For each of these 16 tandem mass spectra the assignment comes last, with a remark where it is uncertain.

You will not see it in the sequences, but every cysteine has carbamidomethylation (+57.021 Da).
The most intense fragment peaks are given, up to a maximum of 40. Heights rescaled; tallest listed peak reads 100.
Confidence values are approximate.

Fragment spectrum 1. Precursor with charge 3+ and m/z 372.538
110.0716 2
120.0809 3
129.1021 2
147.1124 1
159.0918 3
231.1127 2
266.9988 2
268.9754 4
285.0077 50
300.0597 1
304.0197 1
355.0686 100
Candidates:
1. QFWSHLVAK	possible, 60%
2. anything else	possible, 40%
Fragment ions: immonium W at 159.0918, immonium F at 120.0809, y1-H2O at 129.1021, immonium H at 110.0716, y1 at 147.1124

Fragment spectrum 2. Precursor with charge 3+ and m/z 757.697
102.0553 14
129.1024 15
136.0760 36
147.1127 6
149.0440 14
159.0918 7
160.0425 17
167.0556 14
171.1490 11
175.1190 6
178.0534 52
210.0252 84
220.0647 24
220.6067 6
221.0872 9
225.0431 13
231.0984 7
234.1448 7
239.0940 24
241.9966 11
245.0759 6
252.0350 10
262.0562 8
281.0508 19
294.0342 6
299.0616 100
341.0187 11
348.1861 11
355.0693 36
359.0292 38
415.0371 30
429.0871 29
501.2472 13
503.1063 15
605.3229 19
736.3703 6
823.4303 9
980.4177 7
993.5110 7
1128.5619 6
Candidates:
1. KPITEISETEYDEMSAVNSK	probable, 90%
Calculated monoisotopic mass: 2270.0624 Da | Share of listed intensity explained: 17% | Residues whose order the peaks leave open: K1-E10, D12-E13, S15-V17
Fragment ions: immonium Y at 136.0760, y6 at 605.3229, y1-H2O at 129.1024, immonium E at 102.0553, y3 at 348.1861, y9 at 980.4177, y2 at 234.1448, y7 at 736.3703, b10 at 1128.5619, y1 at 147.1127

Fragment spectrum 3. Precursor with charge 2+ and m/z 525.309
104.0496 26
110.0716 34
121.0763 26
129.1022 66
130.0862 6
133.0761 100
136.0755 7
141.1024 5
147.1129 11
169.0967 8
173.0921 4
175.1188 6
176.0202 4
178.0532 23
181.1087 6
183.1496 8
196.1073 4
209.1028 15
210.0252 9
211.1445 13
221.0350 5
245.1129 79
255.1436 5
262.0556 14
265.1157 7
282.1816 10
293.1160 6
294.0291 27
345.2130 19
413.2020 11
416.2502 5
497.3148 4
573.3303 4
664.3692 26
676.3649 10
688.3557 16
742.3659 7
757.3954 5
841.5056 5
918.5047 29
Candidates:
1. HAGGVVIAPTK	probable, 90%
Calculated monoisotopic mass: 1048.6029 Da | Share of listed intensity explained: 25% | Residues whose order the peaks leave open: H1-A2, G3-I7, P9-T10
Fragment ions: y1-H2O at 129.1022, immonium H at 110.0716, y3 at 345.2130, b2 at 209.1028, y1 at 147.1129, a2 at 181.1087, y1-NH3 at 130.0862, y4 at 416.2502, y9 at 841.5056

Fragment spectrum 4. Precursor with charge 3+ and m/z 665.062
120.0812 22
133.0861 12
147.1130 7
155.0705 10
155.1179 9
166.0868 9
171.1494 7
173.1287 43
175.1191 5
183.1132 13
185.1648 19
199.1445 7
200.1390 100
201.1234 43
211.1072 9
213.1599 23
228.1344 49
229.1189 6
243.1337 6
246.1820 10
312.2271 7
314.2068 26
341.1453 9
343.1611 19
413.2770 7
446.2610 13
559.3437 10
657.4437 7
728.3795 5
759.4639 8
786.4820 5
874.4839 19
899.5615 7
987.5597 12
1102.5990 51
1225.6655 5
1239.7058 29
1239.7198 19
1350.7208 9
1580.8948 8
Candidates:
1. SILVVIEPDQLEGLALKR	probable, 90%
Calculated monoisotopic mass: 1992.1619 Da | Share of listed intensity explained: 56% | Residues whose order the peaks leave open: S1-I2, V5-E7, P8-Q10, G13-K17
Fragment ions: y3-NH3 2+ at 200.1390, a2 at 173.1287, b2 at 201.1234, y11 at 1239.7058, b3 at 314.2068, internal LV at 213.1599, internal LV-CO at 185.1648, b2-H2O at 183.1132, y12-H2O at 1350.7208, internal PDQ at 341.1453, y14 at 1580.8948, internal VV at 199.1445, y8 at 899.5615, y6 at 657.4437, internal LVV at 312.2271, internal VV-CO at 171.1494, b4 at 413.2770, internal IE at 243.1337, y1 at 175.1191, y7 at 786.4820

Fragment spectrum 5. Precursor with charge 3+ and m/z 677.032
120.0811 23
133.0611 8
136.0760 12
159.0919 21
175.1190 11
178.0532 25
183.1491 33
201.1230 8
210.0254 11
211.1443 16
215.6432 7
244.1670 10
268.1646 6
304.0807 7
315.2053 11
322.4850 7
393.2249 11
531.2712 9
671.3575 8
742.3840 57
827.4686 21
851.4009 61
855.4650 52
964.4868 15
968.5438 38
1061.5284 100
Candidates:
1. GRGEASLAILPLGTANDFAR	probable, 90%
Calculated monoisotopic mass: 2028.0752 Da | Share of listed intensity explained: 78% | Residues whose order the peaks leave open: G1-A8, G13-D17, F18-A19
Fragment ions: y10 at 1061.5284, y8 at 851.4009, b8 at 742.3840, b9 at 855.4650, b10 at 968.5438, internal LP-CO at 183.1491, immonium F at 120.0811, a9 at 827.4686, internal LP at 211.1443, y9 at 964.4868, y3 at 393.2249, y1 at 175.1190, y10 2+ at 531.2712, internal SL at 201.1230, internal PLG at 268.1646

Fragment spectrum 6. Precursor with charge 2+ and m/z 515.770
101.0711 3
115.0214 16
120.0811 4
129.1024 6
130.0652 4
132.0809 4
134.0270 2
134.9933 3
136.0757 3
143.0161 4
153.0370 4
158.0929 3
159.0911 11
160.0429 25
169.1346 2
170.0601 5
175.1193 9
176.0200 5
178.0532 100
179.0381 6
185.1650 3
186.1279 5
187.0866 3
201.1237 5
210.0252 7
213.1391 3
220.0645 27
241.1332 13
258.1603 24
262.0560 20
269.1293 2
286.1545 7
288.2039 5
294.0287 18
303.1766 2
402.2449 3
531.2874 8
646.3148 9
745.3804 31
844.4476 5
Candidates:
1. WVVDEVGAR	confident, 99%
Calculated monoisotopic mass: 1029.5243 Da | Share of listed intensity explained: 27% | Residues whose order the peaks leave open: G7-A8
Fragment ions: y7 at 745.3804, a2 at 258.1603, immonium W at 159.0911, y1 at 175.1193, y6 at 646.3148, y5 at 531.2874, b2 at 286.1545, y8 at 844.4476, y1-NH3 at 158.0929, y4 at 402.2449, y3 at 303.1766

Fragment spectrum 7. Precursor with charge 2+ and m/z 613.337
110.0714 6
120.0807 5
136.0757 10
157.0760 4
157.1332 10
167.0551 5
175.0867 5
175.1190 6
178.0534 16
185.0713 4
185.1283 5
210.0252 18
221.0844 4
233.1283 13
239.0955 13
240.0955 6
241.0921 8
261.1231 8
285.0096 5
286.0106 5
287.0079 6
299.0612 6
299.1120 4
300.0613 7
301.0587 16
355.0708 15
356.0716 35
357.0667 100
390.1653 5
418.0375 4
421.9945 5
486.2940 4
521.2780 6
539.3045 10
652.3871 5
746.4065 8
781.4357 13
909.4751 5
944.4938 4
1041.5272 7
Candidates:
1. ALPYELGVHAR	confident, 99%
Calculated monoisotopic mass: 1224.6615 Da | Share of listed intensity explained: 18% | Residues whose order the peaks leave open: A1-L2, G7-A10
Fragment ions: y7 at 781.4357, y5 at 539.3045, immonium Y at 136.0757, a2 at 157.1332, immonium H at 110.0714, y1 at 175.1190, y9 2+ at 521.2780, b2 at 185.1283, y6 at 652.3871, y8 at 944.4938

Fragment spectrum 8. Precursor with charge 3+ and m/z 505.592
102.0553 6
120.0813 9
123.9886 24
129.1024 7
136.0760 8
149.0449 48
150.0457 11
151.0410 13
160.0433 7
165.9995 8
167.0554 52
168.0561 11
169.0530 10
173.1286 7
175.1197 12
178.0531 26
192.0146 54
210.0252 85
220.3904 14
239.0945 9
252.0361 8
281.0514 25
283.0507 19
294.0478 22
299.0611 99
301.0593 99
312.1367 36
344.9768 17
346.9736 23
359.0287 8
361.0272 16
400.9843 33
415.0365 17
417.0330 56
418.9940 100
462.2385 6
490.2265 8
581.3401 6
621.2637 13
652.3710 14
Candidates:
1. DRLPVALEMEADR	probable, 90%
Calculated monoisotopic mass: 1513.7559 Da | Share of listed intensity explained: 6% | Residues whose order the peaks leave open: D1-V5, L7-E8, E10-D12
Fragment ions: b6 at 652.3710, y5 at 621.2637, y1 at 175.1197, y4 at 490.2265, immonium E at 102.0553, b5 at 581.3401

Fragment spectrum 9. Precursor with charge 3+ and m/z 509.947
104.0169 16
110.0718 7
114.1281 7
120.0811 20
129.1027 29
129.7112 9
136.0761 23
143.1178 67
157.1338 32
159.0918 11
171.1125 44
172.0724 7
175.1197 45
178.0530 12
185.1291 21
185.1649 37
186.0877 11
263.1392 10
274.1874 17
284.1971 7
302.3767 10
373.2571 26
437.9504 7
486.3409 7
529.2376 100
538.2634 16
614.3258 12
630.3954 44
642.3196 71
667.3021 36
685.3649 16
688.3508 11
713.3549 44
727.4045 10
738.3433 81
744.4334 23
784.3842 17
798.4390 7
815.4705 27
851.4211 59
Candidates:
1. RGEGELAANGSLVVR	confident, 99%
Calculated monoisotopic mass: 1526.8165 Da | Share of listed intensity explained: 51% | Residues whose order the peaks leave open: R1-E5, G10-S11
Fragment ions: b5 at 529.2376, b6 at 642.3196, y1 at 175.1197, b7 at 713.3549, y6 at 630.3954, internal LA-CO at 157.1338, y8 at 815.4705, y3 at 373.2571, y7 at 744.4334, internal LA at 185.1291, b8 at 784.3842, y2 at 274.1874, a7 at 685.3649, a6 at 614.3258, internal AN at 186.0877, y7-NH3 at 727.4045, internal NG at 172.0724, y8-NH3 at 798.4390, y4 at 486.3409

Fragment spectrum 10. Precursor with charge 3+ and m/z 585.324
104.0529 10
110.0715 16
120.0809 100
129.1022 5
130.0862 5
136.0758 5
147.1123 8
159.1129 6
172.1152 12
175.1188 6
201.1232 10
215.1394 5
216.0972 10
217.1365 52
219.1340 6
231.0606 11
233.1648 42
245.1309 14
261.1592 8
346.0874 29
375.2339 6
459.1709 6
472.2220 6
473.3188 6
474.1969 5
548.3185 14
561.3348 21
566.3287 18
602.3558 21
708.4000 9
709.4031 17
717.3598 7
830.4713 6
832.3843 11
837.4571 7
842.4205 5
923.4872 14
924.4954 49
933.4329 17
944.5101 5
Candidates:
1. HTLTLPFNDIEAVRK	probable, 90%
Calculated monoisotopic mass: 1752.9523 Da | Share of listed intensity explained: 43% | Residues whose order the peaks leave open: H1-L5, P6-F7, D9-I10, A12-R14
Fragment ions: immonium F at 120.0809, b8 at 924.4954, y5 at 602.3558, b5 at 566.3287, immonium H at 110.0715, b5-H2O at 548.3185, y1 at 147.1123, y4 at 473.3188, y7 at 830.4713, y1-H2O at 129.1022, y1-NH3 at 130.0862, internal TL at 215.1394, internal PFND at 474.1969, y8 at 944.5101

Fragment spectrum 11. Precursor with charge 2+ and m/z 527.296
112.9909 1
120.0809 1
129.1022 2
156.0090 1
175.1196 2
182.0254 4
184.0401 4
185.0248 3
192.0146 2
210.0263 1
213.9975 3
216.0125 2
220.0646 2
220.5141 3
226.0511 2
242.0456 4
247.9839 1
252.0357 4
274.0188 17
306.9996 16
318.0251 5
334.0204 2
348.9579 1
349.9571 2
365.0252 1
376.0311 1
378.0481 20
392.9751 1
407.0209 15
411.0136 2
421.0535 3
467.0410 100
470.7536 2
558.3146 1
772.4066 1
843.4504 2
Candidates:
1. LPADVHFVR	probable, 90%
Calculated monoisotopic mass: 1052.5767 Da | Share of listed intensity explained: 4% | Residues whose order the peaks leave open: D4-V5, H6-V8
Fragment ions: y8 2+ at 470.7536, y7 at 843.4504, y1 at 175.1196, immonium F at 120.0809, y6 at 772.4066, y4 at 558.3146

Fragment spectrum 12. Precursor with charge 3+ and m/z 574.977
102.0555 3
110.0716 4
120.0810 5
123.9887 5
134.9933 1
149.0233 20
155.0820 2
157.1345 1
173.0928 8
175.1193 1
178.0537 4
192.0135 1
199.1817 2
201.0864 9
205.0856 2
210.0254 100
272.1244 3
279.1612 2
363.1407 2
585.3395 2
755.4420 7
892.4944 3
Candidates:
1. AEALFGELHGLPLAER	probable, 90%
Calculated monoisotopic mass: 1721.9101 Da | Share of listed intensity explained: 24% | Residues whose order the peaks leave open: A1-E2, L4-L8, G10-L11, P12-E15
Fragment ions: b2 at 201.0864, a2 at 173.0928, y7 at 755.4420, immonium F at 120.0810, immonium H at 110.0716, b3 at 272.1244, y8 at 892.4944, immonium E at 102.0555, y5 at 585.3395, y1 at 175.1193

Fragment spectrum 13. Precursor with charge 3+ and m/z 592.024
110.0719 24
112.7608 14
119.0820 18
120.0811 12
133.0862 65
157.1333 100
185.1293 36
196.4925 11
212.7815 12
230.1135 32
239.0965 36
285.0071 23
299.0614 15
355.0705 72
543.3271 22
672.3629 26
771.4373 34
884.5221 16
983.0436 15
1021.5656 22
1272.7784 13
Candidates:
1. AITQLILHLVEGTPIR	probable, 90%
Calculated monoisotopic mass: 1773.0513 Da | Share of listed intensity explained: 51% | Residues whose order the peaks leave open: A1-I2, T3-L7, G12-R16
Fragment ions: a2 at 157.1333, b2 at 185.1293, y7 at 771.4373, internal TQ at 230.1135, y6 at 672.3629, immonium H at 110.0719, y9 at 1021.5656, y5 at 543.3271, y8 at 884.5221

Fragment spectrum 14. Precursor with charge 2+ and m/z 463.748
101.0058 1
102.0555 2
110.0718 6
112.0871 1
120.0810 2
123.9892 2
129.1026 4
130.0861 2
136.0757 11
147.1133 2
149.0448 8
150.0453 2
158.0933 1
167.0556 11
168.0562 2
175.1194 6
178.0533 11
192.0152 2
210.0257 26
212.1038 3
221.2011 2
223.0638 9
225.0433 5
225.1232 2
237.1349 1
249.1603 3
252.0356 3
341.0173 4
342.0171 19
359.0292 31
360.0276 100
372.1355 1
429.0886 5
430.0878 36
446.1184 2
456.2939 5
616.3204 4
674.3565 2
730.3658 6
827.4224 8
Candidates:
1. VPNCPIAR	probable, 90%
Calculated monoisotopic mass: 925.4804 Da | Share of listed intensity explained: 9% | Residues whose order the peaks leave open: P5-A7
Fragment ions: y7 at 827.4224, y1 at 175.1194, y6 at 730.3658, y4 at 456.2939, y5 at 616.3204, immonium R-NH3 at 112.0871, y1-NH3 at 158.0933

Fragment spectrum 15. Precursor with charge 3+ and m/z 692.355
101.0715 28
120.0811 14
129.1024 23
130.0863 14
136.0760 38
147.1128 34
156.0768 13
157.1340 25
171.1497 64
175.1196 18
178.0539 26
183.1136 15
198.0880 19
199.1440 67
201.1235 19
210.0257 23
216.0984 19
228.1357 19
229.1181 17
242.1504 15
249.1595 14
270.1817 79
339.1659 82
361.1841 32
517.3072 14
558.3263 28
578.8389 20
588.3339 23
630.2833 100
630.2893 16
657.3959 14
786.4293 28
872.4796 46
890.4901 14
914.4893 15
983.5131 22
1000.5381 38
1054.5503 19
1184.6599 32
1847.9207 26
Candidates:
1. INSASDRYQLALLPGDGER	possible, 60%
2. anything else	possible, 40%
Fragment ions: y6 at 630.2833, immonium Y at 136.0760, y3 at 361.1841, immonium Q at 101.0715, y17 at 1847.9207, b2 at 228.1357, y1 at 175.1196

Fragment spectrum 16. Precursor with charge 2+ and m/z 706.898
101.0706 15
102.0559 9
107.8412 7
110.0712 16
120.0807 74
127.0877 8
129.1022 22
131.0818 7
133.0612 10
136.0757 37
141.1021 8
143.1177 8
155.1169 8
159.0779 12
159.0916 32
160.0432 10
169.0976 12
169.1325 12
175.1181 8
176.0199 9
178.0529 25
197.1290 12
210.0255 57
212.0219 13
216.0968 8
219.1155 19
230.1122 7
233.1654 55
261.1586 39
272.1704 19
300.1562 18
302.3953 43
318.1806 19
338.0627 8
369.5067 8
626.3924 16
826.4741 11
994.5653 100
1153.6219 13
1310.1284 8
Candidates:
1. LFGTPAAELLQPR	confident, 99%
Calculated monoisotopic mass: 1411.7823 Da | Share of listed intensity explained: 47% | Residues whose order the peaks leave open: L1-F2, P5-A6, A7-E8, L9-Q11
Fragment ions: y9 at 994.5653, immonium F at 120.0807, a2 at 233.1654, b2 at 261.1586, y2 at 272.1704, b3 at 318.1806, y5 at 626.3924, immonium Q at 101.0706, internal PA at 169.0976, y7 at 826.4741, immonium E at 102.0559, y1 at 175.1181, internal PA-CO at 141.1021

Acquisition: Digestion was done with trypsin. Instrument of acquisition: Orbitrap Fusion. Note that fragments of known charge are reported as if singly charged.